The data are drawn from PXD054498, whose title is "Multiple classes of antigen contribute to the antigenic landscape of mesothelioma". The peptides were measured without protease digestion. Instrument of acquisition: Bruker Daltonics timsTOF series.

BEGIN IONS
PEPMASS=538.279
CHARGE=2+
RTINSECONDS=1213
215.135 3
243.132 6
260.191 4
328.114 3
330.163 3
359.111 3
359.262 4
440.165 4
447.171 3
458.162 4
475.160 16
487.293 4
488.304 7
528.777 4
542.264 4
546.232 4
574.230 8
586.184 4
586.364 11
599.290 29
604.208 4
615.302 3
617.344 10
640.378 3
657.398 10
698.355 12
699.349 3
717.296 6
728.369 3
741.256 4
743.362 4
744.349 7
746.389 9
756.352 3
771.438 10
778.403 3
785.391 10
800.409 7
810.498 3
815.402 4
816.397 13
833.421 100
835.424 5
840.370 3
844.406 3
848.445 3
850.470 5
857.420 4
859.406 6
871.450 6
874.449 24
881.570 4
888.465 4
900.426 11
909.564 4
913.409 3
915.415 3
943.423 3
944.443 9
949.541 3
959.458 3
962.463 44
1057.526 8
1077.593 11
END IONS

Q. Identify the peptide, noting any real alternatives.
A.
#1 LESEEEVKL, probability 99%

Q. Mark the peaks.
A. [(260.191, "y2 +KL"), (359.262, "y3 +V"), (488.304, "y4 +E"), (617.344, "y5 +E"), (746.389, "y6 +E"), (833.421, "y7 +S"), (962.463, "y8 +E"), (243.132, "b2 +LE"), (330.163, "b3 +S"), (717.296, "b6 +EEE"), (944.443, "b8 +VK"), (728.369, "y6-18"), (815.402, "y7-18"), (816.397, "y7-17"), (215.135, "a2"), (475.160, "internal ESEE")]
Further peaks fit a co-eluting peptide: SSDSVGGFRY, 2+, precursor 537.74. Ions: y4 542.264, y5 599.290, y6 698.355, y7 785.391, y8 900.426